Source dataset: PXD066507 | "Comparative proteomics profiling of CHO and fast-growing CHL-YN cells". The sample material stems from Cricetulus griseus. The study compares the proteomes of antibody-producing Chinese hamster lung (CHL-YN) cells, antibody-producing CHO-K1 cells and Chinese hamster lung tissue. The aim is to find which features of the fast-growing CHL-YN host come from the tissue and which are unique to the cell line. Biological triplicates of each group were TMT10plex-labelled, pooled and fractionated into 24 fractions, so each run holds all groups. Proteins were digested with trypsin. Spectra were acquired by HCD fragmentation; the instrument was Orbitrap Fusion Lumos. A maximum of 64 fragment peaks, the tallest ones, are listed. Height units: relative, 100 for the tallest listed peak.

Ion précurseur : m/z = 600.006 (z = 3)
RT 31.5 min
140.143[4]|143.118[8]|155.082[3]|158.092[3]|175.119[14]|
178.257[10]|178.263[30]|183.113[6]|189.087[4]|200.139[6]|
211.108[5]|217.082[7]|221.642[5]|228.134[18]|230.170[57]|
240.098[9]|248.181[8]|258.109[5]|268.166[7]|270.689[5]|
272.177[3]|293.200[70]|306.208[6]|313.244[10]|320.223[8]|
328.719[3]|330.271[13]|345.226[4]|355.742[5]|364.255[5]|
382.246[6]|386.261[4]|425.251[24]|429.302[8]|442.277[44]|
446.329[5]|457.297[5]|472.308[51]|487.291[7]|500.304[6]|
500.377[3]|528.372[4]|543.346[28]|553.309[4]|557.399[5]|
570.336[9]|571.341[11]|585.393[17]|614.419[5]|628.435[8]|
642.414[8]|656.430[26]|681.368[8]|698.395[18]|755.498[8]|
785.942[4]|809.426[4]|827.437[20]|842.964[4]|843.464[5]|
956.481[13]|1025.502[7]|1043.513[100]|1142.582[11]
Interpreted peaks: 175.119 -> y1; 345.226 -> y3; 442.277 -> y4; 221.642 -> y4(2+); 570.336 -> y5; 698.395 -> y6; 827.437 -> y7; 956.481 -> y8; 1043.513 -> y9; 1142.582 -> y10; 785.942 -> y12(2+); 842.964 -> y13(2+); 228.134 -> b2; 585.393 -> b3; 293.200 -> b3(2+); 656.430 -> b4; 328.719 -> b4(2+); 755.498 -> b5; 158.092 -> y1-NH3; 425.251 -> y4-NH3; 553.309 -> y5-NH3; 681.368 -> y6-NH3; 809.426 -> y7-H2O; 1025.502 -> y9-H2O; 211.108 -> b2-NH3; 200.139 -> a2; 557.399 -> a3; 628.435 -> a4; 155.082 -> internal PG; 189.087 -> internal SE-CO; 217.082 -> internal SE; 240.098 -> internal EQ-H2O; 258.109 -> internal EQ; 268.166 -> internal PGL; 429.302 -> internal K(+229.16)A; 472.308 -> internal NK(+229.16); 528.372 -> internal K(+229.16)AV; 543.346 -> internal NK(+229.16)A; 642.414 -> internal NK(+229.16)AV; 230.170 -> intact tag; 843.464 -> y13(2+) 13C
Match: INK(+229.16)AVSEEQQPGLR
Estimated probability: 99%
Modifications: a TMT 6/10/11-plex tag on K3
Molecular formula: C74[13C]4H133N22[15N]O25
Explained intensity: 79%
Backbone bonds with an ion: 12 of 13
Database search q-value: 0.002
Source protein: ATP-binding cassette sub-family F member 1 (Abcf1, A0A9J7J6T0)
Organism: Cricetulus griseus
Observed mass: 1796.996 Da
Stretches of unproven order: G12-L13